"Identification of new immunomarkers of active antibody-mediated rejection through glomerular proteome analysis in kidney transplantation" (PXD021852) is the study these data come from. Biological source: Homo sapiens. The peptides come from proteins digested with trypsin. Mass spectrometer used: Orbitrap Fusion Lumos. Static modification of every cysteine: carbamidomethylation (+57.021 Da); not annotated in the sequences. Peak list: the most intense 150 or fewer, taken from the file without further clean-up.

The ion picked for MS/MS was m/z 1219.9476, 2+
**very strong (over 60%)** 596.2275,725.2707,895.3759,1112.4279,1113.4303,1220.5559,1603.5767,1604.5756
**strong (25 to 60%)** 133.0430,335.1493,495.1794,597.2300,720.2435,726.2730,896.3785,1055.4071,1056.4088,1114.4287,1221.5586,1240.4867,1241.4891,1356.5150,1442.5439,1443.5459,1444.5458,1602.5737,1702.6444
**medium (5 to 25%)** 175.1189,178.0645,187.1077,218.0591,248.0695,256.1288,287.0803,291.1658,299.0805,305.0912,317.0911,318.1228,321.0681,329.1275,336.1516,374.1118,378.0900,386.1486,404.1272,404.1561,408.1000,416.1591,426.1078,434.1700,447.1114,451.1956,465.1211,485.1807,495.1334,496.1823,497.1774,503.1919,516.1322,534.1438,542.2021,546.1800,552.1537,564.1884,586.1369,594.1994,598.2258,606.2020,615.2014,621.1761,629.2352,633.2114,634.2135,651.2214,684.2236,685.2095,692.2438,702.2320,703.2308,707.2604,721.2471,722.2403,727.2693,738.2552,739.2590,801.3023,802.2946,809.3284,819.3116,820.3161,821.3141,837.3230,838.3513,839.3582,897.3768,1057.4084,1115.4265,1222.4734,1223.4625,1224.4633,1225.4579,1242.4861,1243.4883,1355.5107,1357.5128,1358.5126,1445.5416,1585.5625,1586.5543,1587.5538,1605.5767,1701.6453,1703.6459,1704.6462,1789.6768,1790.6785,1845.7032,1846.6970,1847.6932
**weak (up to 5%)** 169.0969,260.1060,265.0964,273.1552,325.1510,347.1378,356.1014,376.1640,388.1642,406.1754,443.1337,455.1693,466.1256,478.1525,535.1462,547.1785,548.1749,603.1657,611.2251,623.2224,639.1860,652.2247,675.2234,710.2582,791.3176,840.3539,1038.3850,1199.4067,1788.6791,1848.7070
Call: VSSCCGSVCSDQGCGLETCCR
Reliability: 99%
Lower-ranked matches: none found
Calculated monoisotopic mass: 2437.8848 Da
Precursor mass error: -1.7 ppm
Matched intensity: 75%
Bond coverage: 18 of 20
Source protein: Keratin-associated protein 4-6 (KRTAP4-6, Q9BYQ5)
Location: 2-22
Neutral mass: 2437.881 Da
Order taken from the database: V1-S2, S3-C4
Fragment ions:
- 133.0430: imm. C(cam)
- 169.0969: b2-18
- 175.1189: y1
- 187.1077: b2
- 218.0591: internal CG
- 248.0695: internal SC
- 256.1288: b3-18
- 260.1060: internal VC
- 287.0803: internal CGS-18
- 305.0912: internal CGS
- 318.1228: y2-17
- 321.0681: internal CC
- 329.1275: internal SVC-18
- 335.1493: y2
- 336.1516: y2 M+1
- 347.1378: internal SVC
- 378.0900: internal CCG
- 388.1642: internal GCGL
- 406.1754: a4
- 408.1000: internal SCC
- 416.1591: b4-18
- 434.1700: b4
- 465.1211: internal SCCG
- 466.1256: internal SCCG M+1
- 478.1525: y3-17
- 495.1334: internal SSCC
- 495.1794: y3
- 496.1823: y3 M+1
- 594.1994: b5
- 596.2275: y4
- 597.2300: y4 M+1
- 633.2114: b6-18
- 634.2135: b6-18 M+1
- 651.2214: b6
- 652.2247: b6 M+1
- 707.2604: y5-18
- 710.2582: a7
- 720.2435: b7-18
- 721.2471: b7-18 M+1
- 725.2707: y5
- 726.2730: y5 M+1
- 738.2552: b7
- 739.2590: b7 M+1
- 809.3284: a8
- 819.3116: b8-18
- 820.3161: b8-18 M+1
- 821.3141: b8-18 M+2
- 837.3230: b8
- 838.3513: y6
- 839.3582: y6 M+1
- 840.3539: y6 M+2
- 895.3759: y7
- 896.3785: y7 M+1
- 897.3768: y7 M+2
- 1038.3850: y8-17
- 1055.4071: y8
- 1056.4088: y8 M+1
- 1057.4084: y8 M+2
- 1112.4279: y9
- 1113.4303: y9 M+1
- 1114.4287: y9 M+2
- 1115.4265: y9 M+3
- 1199.4067: b11
- 1222.4734: y10-18
- 1223.4625: y10-17
- 1224.4633: y10-17 M+1
- 1225.4579: y10-17 M+2
- 1240.4867: y10
- 1241.4891: y10 M+1
- 1242.4861: y10 M+2
- 1243.4883: y10 M+3
- 1355.5107: y11
- 1356.5150: y11 M+1
- 1357.5128: y11 M+2
- 1358.5126: y11 M+3
- 1442.5439: y12
- 1443.5459: y12 M+1
- 1444.5458: y12 M+2
- 1445.5416: y12 M+3
- 1585.5625: y13-17
- 1586.5543: y13-17 M+1
- 1587.5538: y13-17 M+2
- 1602.5737: y13
- 1603.5767: y13 M+1
- 1604.5756: y13 M+2
- 1605.5767: y13 M+3
- 1701.6453: y14
- 1788.6791: y15
- 1845.7032: y16